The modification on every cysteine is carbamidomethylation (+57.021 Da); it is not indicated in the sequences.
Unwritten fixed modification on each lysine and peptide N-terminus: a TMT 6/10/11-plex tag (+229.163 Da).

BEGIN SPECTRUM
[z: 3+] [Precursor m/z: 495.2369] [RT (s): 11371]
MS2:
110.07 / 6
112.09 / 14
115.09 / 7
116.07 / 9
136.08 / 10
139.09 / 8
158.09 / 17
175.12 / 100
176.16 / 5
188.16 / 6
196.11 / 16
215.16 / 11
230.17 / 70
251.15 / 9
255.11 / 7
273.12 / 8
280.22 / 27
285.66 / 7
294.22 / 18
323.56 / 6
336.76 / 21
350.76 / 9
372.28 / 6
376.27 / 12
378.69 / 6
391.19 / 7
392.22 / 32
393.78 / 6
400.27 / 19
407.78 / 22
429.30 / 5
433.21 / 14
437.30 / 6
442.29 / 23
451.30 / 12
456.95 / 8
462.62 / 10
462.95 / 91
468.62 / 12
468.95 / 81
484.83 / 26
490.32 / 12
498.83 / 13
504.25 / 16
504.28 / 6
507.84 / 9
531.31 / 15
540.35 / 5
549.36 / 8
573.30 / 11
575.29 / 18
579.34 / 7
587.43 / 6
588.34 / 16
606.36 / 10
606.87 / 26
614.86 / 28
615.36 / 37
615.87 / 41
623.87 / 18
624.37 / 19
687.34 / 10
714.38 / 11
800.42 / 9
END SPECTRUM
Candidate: GLMGGS[Phospho]PAAGSNR, probability 99%
Bond coverage: 7 of 12
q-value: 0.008
From protein: DUF4476 domain-containing protein (CHLRE_10g424600v5, A0A2K3D9F4)
Organism: Chlamydomonas reinhardtii
Precursor neutral mass: 1482.689 Da
Order not fixed by the main ion series: G1-L2, G5-P7, G10-N12
Annotation:
112.09 → immonium R-NH3
158.09 → y1-NH3
175.12 → y1
230.17 → cleaved tag
372.28 → a2
400.27 → b2
433.21 → y4
504.25 → y5
531.31 → b3
575.29 → y6
588.34 → b4
714.38 → b6-H3PO4

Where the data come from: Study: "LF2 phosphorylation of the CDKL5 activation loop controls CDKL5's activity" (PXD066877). Material from Chlamydomonas reinhardtii was analysed. Flagella proteins separated by SDS-PAGE, in-gel trypsin digestion, TMT 6-plex labelling, high-pH reversed-phase fractionation (8 fractions) or Fe-NTA phosphopeptide enrichment; nanoLC C18 on Q Exactive Plus or Orbitrap Fusion. Conditions of this sample: method: TMT 6-plex, Q Exactive Plus. Protein digestion was performed with trypsin. The data were collected using HCD fragmentation.